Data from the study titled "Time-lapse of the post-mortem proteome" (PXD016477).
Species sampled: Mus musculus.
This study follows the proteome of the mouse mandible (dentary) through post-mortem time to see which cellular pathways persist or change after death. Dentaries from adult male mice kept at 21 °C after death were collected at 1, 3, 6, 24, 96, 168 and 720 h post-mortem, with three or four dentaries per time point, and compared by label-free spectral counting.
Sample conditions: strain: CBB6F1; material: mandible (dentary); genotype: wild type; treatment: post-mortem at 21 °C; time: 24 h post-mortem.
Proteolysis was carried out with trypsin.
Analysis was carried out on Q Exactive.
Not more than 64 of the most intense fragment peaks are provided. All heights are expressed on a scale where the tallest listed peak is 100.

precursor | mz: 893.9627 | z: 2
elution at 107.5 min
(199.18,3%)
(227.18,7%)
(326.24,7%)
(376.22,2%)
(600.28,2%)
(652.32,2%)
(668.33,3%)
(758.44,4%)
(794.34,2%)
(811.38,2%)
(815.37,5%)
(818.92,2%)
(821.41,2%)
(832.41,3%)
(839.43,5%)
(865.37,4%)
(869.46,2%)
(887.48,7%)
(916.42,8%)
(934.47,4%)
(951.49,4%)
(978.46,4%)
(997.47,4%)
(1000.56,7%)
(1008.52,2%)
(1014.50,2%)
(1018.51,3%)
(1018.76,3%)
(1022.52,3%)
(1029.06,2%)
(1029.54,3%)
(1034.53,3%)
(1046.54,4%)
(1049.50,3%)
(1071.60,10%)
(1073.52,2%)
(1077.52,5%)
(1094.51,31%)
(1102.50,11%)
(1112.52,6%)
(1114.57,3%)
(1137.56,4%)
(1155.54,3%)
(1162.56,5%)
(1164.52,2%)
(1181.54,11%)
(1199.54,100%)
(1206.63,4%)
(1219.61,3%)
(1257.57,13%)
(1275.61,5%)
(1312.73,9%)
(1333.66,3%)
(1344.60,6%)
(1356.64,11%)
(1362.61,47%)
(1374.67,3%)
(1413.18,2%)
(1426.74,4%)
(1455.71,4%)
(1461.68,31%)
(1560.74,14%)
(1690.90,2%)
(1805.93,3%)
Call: LLVVYPWTQRYFDS (0.99)
PTMs: none
Molecular formula: C87H123N19O22
Precursor error: +1.0 ppm
Matched intensity: 53%
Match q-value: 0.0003
Observed mass: 1785.911 Da
Specificity: one end was not made by the enzyme
Fragment annotation:
m/z 1199.54: y9
m/z 1362.61: y10
m/z 1461.68: y11
m/z 1560.74: y12
m/z 1181.54: y9-18
m/z 1102.50: y8
m/z 916.42: y7
m/z 326.24: b3
m/z 227.18: b2
m/z 1344.60: y10-18
m/z 815.37: y6
m/z 199.18: a2
m/z 832.41: internal PWTQRY
m/z 600.28: y9^2+